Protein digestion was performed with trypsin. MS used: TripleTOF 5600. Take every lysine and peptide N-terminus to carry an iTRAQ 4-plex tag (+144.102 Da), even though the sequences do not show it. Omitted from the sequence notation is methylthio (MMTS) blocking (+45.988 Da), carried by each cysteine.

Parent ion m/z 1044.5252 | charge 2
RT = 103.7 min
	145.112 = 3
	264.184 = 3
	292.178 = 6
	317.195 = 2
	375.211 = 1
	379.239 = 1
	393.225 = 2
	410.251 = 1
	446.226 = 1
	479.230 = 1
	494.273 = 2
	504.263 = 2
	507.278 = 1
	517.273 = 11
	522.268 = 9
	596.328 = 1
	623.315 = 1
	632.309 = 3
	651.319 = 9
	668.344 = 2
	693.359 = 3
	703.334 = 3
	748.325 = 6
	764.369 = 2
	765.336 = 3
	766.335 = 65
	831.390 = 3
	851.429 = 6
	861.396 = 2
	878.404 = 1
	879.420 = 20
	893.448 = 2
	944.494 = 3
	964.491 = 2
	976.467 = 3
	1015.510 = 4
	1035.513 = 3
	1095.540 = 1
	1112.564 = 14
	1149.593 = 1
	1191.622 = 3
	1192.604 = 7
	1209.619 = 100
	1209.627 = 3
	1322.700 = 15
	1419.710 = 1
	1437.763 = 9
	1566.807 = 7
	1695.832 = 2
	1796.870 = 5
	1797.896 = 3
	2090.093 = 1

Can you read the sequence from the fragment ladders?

Precursor record: m/z 1044.5252 | charge 2+ | neutral mass 2087.036 Da.

y ions: C-terminus first, starting mass water plus a proton (19.018):
y 317.195: +298.177 = unidentified residues
y 517.273: +200.078 = possibly A + E (order not shown)
y 632.309: +115.036 = D
y 703.334: +71.025 = A
y 831.390: +128.056 = Q
y 944.494: +113.104 = L/I
y 1112.564: +168.070 = possibly A + P (order not shown)
y 1209.619: +97.055 = P
y 1322.700: +113.081 = L/I
y 1695.832: +373.132 = unidentified residues
y 1796.870: +101.038 = T
From the end of the y ladder to the whole peptide (MH+): 291.17 = F with the terminal +144.10

Reading from the N-terminal end, the b series starts at a proton (1.007):
b1 292.178: +291.171 = F with the terminal +144.10
b2 393.225: +101.047 = T
b3 522.268: +129.043 = E
b4 651.319: +129.051 = E
b5 766.335: +115.016 = D
b6 879.420: +113.085 = L/I
b7 976.467: +97.047 = P

Sequence with mass gaps: FTEEDLP<gap 168.070>LQAD<gap 200.078><gap 298.177>. Mass does not tell L from I, so L stands for either.

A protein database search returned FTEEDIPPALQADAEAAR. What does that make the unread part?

168.070 = PA (calculated 168.090)
200.078 = AE (calculated 200.080)
298.177 = AAR (calculated 298.175)
Peptide mass: 2087.029 Da (calculated).

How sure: 0.99
Matched peaks: 264.184 [a1], 292.178 [b1], 317.195 [y3], 375.211 [b2-H2O], 393.225 [b2], 494.273 [a3], 504.263 [b3-H2O], 517.273 [y5], 522.268 [b3], 623.315 [a4], 632.309 [y6], 651.319 [b4], 703.334 [y7], 748.325 [b5-H2O], 766.335 [b5], 831.390 [y8], 851.429 [a6], 861.396 [b6-H2O], 879.420 [b6], 944.494 [y9], 976.467 [b7], 1015.510 [y10], 1035.513 [precursor-H2O²⁺], 1095.540 [y11-NH3], 1112.564 [y11], 1191.622 [y12-H2O], 1192.604 [y12-NH3], 1209.619 [y12], 1322.700 [y13], 1419.710 [y14-H2O], 1695.832 [y16], 1796.870 [y17]